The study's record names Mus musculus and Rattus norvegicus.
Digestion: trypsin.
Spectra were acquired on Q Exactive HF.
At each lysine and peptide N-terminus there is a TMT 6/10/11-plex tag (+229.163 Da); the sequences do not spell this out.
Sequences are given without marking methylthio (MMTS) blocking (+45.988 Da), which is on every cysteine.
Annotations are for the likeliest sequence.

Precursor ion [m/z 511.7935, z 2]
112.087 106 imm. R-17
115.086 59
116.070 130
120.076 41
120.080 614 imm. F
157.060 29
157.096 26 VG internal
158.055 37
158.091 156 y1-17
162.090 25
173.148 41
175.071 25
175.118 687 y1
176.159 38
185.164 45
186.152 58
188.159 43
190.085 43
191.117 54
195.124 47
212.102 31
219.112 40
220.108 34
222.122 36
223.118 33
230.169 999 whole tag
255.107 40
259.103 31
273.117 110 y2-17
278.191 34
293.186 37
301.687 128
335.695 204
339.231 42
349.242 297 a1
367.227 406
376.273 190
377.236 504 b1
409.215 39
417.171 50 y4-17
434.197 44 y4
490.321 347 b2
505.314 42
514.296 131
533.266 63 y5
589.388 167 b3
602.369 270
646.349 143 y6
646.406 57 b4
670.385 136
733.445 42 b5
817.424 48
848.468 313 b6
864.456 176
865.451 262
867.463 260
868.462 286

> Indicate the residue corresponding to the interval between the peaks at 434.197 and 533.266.
The step is 99.069; valine (V) has residue mass 99.068 and matches it.

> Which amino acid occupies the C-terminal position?
R (arginine).

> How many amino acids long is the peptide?
Residues: 7.

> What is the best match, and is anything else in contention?
FIVGSDR, probability 0.98

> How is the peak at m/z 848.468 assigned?
m/z 848.468 is labelled b6, which refers to the first 6 residues (FIVGSD), charge 1+.